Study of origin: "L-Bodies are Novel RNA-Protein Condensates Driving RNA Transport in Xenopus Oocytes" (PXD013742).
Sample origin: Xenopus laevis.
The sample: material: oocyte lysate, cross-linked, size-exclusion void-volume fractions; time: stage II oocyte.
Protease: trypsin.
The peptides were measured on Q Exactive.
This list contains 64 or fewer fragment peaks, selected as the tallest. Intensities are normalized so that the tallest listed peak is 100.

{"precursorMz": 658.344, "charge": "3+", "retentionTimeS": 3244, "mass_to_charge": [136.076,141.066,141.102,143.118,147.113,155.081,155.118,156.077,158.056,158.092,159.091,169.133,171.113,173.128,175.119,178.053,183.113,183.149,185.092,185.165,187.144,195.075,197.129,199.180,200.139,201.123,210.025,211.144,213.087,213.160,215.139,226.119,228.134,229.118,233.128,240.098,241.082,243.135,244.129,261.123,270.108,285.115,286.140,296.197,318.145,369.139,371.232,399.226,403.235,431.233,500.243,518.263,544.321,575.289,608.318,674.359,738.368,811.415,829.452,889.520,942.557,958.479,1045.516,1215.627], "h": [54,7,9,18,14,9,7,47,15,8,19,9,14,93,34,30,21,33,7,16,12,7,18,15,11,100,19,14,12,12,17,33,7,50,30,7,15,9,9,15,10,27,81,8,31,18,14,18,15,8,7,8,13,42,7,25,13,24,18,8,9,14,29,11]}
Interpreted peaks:
ion	m/z
y1-NH3	158.09
W immonium	159.09
y1	175.12
b3	371.23
y5	544.32
y11²⁺	608.32
y8	829.45
y11	1215.63
Candidates: {"KLELNC(+57.02)WSLGLDNALAR": 0.90}
Calculated mass: 1972.0200 Da
Matched intensity: 9%
Backbone bonds with an ion: 5 of 16
From protein: Midasin (XELAEV_18027277mg, A0A974HJW6)
Location: 3846-3862
Organism: Xenopus laevis
Neutral mass: 1972.010 Da
Order not shown by the fragments: K1-E3, L4-C6, W7-L9, G10-D12, N13-A16